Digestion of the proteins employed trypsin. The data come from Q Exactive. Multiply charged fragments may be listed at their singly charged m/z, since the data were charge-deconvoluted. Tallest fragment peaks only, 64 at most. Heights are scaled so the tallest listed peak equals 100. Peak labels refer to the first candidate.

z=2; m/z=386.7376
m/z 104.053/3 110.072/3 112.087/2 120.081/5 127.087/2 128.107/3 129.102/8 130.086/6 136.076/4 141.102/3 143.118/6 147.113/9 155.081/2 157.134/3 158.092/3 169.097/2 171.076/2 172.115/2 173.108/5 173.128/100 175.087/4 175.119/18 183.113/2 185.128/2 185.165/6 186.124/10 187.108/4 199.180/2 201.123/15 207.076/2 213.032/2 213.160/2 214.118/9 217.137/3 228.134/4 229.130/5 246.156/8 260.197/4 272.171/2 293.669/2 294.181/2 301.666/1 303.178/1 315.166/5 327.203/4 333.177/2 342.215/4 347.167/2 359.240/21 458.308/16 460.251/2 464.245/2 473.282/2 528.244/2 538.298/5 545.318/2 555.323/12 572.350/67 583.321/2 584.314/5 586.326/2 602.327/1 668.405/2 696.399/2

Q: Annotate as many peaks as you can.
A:
* 175.12 = y1
* 246.16 = y2
* 359.24 = y3
* 458.31 = y4
* 572.35 = y5
* 201.12 = b2
* 315.17 = b3
* 158.09 = y1-NH3
* 229.13 = y2-NH3
* 342.22 = y3-NH3
* 555.32 = y5-NH3
* 668.41 = y6-NH3
* 183.11 = b2-H2O
* 173.13 = a2
* 157.13 = internal-IA-CO
* 185.13 = internal-IA
* 185.17 = internal-VI-CO
* 186.12 = internal-NV-CO
* 213.16 = internal-VI
* 214.12 = internal-NV
* 228.13 = internal-LN
* 327.20 = internal-LNV
* 112.09 = immonium R-NH3

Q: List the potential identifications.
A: SLNVIAR
How sure: very likely, 95%

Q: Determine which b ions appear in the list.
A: b2 and b3.

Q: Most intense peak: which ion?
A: That peak, m/z 173.128, is a2: the first 2 residues (SL), charge 1+, minus CO.

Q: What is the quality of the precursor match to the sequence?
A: The calculated m/z comes out at 386.7374, for an error of +0.5 ppm.

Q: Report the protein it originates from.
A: Vitellogenin 6 precursor (vtg6, A0A8M1NG90), residues 1326 to 1332; number of other genes with the same peptide: 1.